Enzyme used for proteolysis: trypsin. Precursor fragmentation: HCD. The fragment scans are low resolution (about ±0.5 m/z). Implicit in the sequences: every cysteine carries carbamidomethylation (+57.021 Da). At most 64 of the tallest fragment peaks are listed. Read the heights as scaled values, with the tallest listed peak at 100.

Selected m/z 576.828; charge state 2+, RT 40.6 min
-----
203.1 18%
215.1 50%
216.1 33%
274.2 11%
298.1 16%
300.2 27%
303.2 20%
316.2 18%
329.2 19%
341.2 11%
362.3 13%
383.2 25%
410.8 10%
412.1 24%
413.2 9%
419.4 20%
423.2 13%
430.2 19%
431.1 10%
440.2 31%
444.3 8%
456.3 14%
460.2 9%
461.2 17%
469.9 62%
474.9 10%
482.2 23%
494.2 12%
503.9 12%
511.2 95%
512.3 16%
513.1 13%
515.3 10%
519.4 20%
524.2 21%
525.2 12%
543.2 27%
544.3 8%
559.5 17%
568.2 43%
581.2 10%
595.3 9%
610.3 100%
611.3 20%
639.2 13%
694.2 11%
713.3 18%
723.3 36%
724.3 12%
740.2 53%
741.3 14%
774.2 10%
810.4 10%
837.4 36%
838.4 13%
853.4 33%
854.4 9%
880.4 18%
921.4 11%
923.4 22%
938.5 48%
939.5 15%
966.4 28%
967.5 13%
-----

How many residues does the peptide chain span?
The peptide is 10 residues long.

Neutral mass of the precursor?
The neutral mass is 1151.641 Da, from (m/z − 1.00728) × 2.

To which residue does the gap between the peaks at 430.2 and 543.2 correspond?
Gap 113.0: leucine or isoleucine (L/I), residue mass 113.1.

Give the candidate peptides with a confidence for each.
1) DVTNLVAHRK	99%

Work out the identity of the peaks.
610.3	y5
511.2	y4
469.9	y8++
215.1	b2
938.5	y8
568.2	precursor-H2O++
837.4	y7
723.3	y6
440.2	y3
543.2	b5
412.1	b4-H2O
419.4	y7++
519.4	y9++
611.3	y5 M+1
303.2	y2
430.2	b4
316.2	b3
713.3	b7
298.1	b3-H2O
512.3	y4 M+1
939.5	y8 M+1
423.2	y3-NH3
362.3	y6++
838.4	y7 M+1
494.2	y4-NH3
724.3	y6 M+1
544.3	b5 M+1

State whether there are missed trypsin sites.
1: after R9.